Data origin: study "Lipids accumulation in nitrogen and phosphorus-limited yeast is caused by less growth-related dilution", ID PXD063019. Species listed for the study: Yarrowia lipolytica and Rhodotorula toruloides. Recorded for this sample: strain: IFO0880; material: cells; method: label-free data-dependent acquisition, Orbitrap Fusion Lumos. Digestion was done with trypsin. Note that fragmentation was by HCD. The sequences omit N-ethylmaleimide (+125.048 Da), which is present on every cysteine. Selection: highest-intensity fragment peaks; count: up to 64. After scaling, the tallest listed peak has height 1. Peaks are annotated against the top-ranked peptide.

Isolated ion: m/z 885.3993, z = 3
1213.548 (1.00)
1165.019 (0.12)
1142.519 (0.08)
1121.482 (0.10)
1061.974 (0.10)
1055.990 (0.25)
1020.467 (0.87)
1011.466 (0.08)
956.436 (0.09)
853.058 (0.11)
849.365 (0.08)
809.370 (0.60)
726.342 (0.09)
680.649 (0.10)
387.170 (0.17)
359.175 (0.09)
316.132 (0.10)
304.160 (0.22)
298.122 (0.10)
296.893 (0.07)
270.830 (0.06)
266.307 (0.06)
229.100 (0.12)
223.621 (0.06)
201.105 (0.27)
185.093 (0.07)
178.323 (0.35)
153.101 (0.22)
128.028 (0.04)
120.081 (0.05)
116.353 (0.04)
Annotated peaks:
- y2+ +ER, 304.160
- y6+, 726.342
- y8+ +TE, 956.436
- y9+ +W, 1142.519
- y17++, 1020.467
- y18++ +A, 1055.990
- y20++ +SM, 1165.019
- y21++ +P, 1213.548
- y21+++, 809.370
- b2+ +PM, 229.100
- y14-NH3++, 849.365
- y17-H2O++, 1011.466
- a2+, 201.105
- int. PS, 185.093
- int. MPS-H2O, 298.122
- int. MPS, 316.132
- int. PSMA, 387.170
Putative IDs:
- PMPSMAPVEIDETNWTEHLGDER | very likely, 90%
Mods: none | Formula: C113H172N30O40S2 | Calculated mass: 2653.1789 Da | Explained intensity: 75% | Bond coverage: 8 of 22 | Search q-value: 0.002 | Order taken from the database: P1-M2, S4-M5, P7-N14, T16-E17, H18-D21, E22-R23